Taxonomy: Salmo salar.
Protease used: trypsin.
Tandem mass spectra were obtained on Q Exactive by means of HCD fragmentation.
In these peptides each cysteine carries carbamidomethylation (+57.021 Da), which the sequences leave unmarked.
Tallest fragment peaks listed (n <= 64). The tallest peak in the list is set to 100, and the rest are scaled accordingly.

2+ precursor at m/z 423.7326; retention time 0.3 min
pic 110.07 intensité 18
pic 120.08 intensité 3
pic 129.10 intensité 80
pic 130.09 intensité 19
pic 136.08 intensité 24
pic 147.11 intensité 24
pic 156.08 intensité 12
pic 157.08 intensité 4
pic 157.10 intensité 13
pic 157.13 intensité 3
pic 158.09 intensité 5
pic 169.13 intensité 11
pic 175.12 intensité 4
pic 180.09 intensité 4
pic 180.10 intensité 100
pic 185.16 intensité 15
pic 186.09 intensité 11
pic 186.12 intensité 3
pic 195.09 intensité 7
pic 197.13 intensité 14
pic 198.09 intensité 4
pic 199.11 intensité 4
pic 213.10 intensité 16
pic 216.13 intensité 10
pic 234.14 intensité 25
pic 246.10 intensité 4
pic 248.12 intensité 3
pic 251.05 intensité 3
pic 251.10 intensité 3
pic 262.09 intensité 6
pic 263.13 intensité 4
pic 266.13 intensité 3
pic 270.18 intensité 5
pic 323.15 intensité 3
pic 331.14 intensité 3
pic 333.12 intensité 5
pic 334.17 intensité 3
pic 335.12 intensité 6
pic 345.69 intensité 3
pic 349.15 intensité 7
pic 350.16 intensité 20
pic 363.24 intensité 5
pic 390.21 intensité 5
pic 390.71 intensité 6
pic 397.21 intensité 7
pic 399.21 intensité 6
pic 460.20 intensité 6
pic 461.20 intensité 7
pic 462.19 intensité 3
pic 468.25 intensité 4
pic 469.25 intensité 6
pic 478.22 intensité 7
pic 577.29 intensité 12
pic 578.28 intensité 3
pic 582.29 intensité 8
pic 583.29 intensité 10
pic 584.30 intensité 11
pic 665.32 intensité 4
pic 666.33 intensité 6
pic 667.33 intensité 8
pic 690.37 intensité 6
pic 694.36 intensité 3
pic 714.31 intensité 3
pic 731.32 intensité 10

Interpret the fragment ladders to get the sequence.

Taking the precursor at m/z 423.7326 with its charge of 2+, we get a neutral mass of 845.451 Da.

y ions in order from the C-terminus, measured from water plus a proton (19.018):
y1 156.08: +137.06 = H
y2 213.10: +57.02 = G
y3 350.16: +137.06 = H
y4 478.22: +128.06 = Q
y5 577.29: +99.07 = V
y6 690.37: +113.08 = L/I
Gap from the last y ion to MH+: 156.09 = a gap that fits R, or G + V (order open)

The b ladder begins at 1.007 (a proton) and is read from the N-terminus:
b? 157.10: +156.09 = a gap that fits R, or G + V (order open)
b? 270.18: +113.08 = L/I

Reading, N- to C-terminus: [gap 156.09]LVQHGH (unresolved stretches are given as masses). Read L as L or I.

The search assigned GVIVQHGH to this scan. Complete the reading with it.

GV accounts for the 156.09 gap (calc. 156.090).
Its calculated mass is 845.451 Da, and the precursor gives 845.451.

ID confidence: 0.99
Fragment assignments: Imm-H (110.07); a2+ (129.10); y1+ (156.08); b2+ (157.10); y2-H2O+ (195.09); y2+ (213.10); b3+ (270.18); QHG internal (323.15); y6++ (345.69); y3+ (350.16); y4-H2O+ (460.20); y4+ (478.22); y5+ (577.29); y6+ (690.37)